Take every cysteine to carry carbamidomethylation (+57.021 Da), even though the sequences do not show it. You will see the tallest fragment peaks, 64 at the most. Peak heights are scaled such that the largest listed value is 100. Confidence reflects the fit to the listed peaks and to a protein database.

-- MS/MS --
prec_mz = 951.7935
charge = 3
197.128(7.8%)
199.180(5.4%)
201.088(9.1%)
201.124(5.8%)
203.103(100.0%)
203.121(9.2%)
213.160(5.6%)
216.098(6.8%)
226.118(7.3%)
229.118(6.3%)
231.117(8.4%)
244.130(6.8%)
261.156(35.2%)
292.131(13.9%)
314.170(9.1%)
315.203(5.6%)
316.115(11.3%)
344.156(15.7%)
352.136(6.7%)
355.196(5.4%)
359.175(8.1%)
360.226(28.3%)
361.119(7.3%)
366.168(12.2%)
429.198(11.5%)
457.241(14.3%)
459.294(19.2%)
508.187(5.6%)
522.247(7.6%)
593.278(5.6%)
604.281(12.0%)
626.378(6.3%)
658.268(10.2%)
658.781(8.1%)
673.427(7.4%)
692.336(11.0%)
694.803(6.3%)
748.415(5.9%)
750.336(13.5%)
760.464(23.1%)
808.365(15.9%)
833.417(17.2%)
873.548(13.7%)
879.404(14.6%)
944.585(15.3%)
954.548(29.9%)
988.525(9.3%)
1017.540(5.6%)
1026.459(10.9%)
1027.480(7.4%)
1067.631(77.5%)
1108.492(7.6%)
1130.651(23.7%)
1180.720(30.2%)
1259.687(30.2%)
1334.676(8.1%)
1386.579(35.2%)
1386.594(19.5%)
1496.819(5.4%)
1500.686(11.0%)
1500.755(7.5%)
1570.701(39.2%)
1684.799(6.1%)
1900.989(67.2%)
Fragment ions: y2 +PS = 203.103 | y3 +Y = 366.168 | b2 +TN = 216.098 | b3 +Q = 344.156 | b4 +I = 457.241 | b5 +M[Oxidation] = 604.281 | b7 +GF = 808.365 | b8 +A = 879.404 | b9 +F = 1026.459 | b12 +CEA = 1386.579 | b14 +LA = 1570.701 | GYA internal = 292.131 | EAL internal = 314.170 | CEA internal = 361.119 | AFCE internal = 508.187
Rank 1: TNQIM[Oxidation]GFAFCEALALIGIVMGYAYPS (confidence 90%)
Mods: oxidation on M5
Elemental formula: C130H197N29O37S3
Precursor mass error: -0.0 ppm
Backbone bonds with an ion: 11 of 25
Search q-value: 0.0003
Measured neutral mass: 2852.359 Da

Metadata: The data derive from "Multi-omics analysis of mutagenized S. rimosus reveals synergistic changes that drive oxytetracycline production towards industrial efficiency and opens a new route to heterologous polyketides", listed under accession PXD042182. Sample: Streptomyces rimosus subsp. rimosus. Experimental condition: material: cells. Digested with trypsin. Measurements were performed with Q Exactive HF as the instrument. Fragments with a clear isotope pattern were recalculated as singly charged ions.